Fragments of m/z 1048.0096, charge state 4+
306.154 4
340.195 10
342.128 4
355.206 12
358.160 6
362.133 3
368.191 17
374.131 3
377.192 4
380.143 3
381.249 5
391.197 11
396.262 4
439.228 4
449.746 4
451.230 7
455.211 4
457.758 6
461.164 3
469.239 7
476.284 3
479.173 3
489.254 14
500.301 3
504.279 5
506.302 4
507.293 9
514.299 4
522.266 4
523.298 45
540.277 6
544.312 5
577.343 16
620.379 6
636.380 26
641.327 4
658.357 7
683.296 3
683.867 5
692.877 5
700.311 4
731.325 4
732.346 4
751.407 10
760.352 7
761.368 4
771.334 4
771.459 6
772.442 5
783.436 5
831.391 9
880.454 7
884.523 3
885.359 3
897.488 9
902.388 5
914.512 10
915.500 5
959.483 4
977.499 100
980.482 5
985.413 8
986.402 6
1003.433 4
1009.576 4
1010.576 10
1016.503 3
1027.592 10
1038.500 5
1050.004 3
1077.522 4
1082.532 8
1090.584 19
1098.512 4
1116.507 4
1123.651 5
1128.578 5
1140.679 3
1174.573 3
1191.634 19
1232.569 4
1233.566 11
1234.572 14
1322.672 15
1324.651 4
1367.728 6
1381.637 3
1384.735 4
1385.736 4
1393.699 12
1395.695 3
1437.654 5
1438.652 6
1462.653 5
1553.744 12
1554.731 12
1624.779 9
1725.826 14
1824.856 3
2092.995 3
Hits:
* QKPAVLYNIIEDYSEFDAPGNVTAC(cam)AMTLPEDLPAHAK (99%)
Modified residues: carbamidomethylation on C25 | Formula: C186H286N46O60S2 | Theoretical neutral mass: 4188.0184 Da | Share of listed intensity explained: 69% | Bond coverage: 19 of 37 | Protein: Uncharacterized protein (NITMOv2_2441, A0A0K2GDA6) | Residues: 11-48 | Organism: Nitrospira moscoviensis | Neutral mass: 4188.009 Da | Order not fixed by the main ion series: Q1-N8, E11-D12, Y13-D17, P19-V22, P34-A35, H36-K38
Fragment ions: 355.206: y3, 523.298: y5, 636.380: y6, 751.407: y7, 880.454: y8, 977.499: y9, 489.254: y9^2, 1090.584: y10, 1191.634: y11, 1322.672: y12, 1393.699: y13, 1553.744: y14, 1624.779: y15, 1725.826: y16, 2092.995: y20, 1082.532: y21^2, 914.512: b8, 457.758: b8^2, 1027.592: b9, 514.299: b9^2, 1140.679: b10, 1384.735: b12, 692.877: b12^2, 959.483: y9-H2O, 1038.500: y20-NH3^2, 506.302: b5-H2O, 507.293: b5-NH3, 620.379: b6-NH3, 783.436: b7-NH3, 897.488: b8-NH3, 1009.576: b9-H2O, 1010.576: b9-NH3, 1123.651: b10-NH3, 1367.728: b12-NH3, 683.867: b12-H2O^2, 1824.856: b33-H2O^2, 306.154: int. PAH, 342.128: int. PED, 358.160: int. IED, 362.133: int. YSE-H2O, 368.191: int. PGNV, 377.192: int. PAHA, 380.143: int. YSE, 381.249: int. PAVL, 391.197: int. LYN, 396.262: int. KPAV, 455.211: int. LPED, 469.239: int. PGNVT, 479.173: int. SEFD, 504.279: int. LYNI, 540.277: int. PGNVTA, 544.312: int. PAVLY, 658.357: int. PAVLYN, 1385.736: b12 13C

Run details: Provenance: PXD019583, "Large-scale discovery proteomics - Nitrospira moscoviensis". Sampled organism(s): Nitrospira moscoviensis. Sample conditions: run type: fraction series; strain: M-1; genome: NZ_CP011801.1; material: cells; medium: NOB mineral salts medium with nitrite; setting: membrane bioreactor, steady state; extract: soluble protein fraction, high pH reversed-phase fractionated; fraction: high pH fraction 6. Digest: trypsin. Which instrument? Q Exactive.